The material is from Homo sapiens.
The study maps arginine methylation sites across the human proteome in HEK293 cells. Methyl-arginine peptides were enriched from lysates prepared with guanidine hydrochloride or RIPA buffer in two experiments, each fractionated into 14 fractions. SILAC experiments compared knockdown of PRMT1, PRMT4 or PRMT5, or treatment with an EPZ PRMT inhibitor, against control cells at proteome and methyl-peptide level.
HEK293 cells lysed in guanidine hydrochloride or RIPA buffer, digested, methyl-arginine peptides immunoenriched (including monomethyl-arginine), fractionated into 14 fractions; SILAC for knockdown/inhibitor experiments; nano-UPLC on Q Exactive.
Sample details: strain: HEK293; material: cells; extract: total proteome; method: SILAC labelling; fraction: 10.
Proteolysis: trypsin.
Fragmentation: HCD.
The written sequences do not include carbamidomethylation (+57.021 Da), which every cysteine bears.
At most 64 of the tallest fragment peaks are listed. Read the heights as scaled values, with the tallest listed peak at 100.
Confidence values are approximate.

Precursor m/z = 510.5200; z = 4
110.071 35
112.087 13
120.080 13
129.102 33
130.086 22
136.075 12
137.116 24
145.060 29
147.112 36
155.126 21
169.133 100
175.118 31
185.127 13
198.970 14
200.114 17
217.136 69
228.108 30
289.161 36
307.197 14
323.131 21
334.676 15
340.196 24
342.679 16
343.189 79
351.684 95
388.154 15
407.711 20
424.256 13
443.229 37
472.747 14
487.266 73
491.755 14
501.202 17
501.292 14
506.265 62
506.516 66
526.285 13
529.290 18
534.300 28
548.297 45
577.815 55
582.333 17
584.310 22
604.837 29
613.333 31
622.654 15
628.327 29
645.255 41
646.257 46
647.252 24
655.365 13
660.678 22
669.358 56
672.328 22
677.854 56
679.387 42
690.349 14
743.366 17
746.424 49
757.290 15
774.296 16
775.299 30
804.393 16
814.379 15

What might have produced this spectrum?
RKREDEAPILEQRENR [99%]

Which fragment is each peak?
351.684 -> y(5)^2+; 343.189 -> b(5)^2+; 506.516 -> prec-NH3^4+ isotope; 506.265 -> prec-NH3^4+; 677.854 -> y(11)^2+; 669.358 -> b(11)^2+; 577.815 -> y(9)^2+; 548.297 -> b(9)^2+; 443.229 -> b(7)^2+; 289.161 -> y(2); 613.333 -> y(10)^2+; 175.118 -> y(1); 628.327 -> y(15)^3+; 604.837 -> b(10)^2+; 584.310 -> b(14)^3+; 407.711 -> b(6)^2+; 529.290 -> y(8)^2+; 342.679 -> y(5)-H2O^2+; 334.676 -> b(5)-NH3^2+; 814.379 -> y(6)-NH3; 472.747 -> y(7)^2+; 491.755 -> b(8)^2+; 112.087 -> immonium R-NH3